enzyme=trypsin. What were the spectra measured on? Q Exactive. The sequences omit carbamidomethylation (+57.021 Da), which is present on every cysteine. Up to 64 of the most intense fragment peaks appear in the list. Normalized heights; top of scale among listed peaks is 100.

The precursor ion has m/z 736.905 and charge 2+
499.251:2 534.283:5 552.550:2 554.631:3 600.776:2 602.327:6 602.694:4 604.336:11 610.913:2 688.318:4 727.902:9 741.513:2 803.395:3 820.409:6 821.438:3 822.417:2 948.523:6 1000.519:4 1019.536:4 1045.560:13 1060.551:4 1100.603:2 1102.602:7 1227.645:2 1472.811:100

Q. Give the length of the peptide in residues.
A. Length: 15 residues.

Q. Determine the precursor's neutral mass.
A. The m/z less the proton mass (1.00728), all multiplied by 2, is 1471.795 Da.

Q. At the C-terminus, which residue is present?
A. Arginine, written R.

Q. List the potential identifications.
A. {"VGLTGPKDTSASLAR": "99%"}

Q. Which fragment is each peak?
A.
- y12(2+), 602.327
- y6, 604.336
- prec-18(2+), 727.902
- y8-17, 803.395
- y8, 820.409
- y9, 948.523
- y10, 1045.560
- y11, 1102.602
- b13, 1227.645
- prec, 1472.811

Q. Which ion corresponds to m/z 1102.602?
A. That peak, m/z 1102.602, is y11: the last 11 residues (GPKDTSASLAR), charge 1+.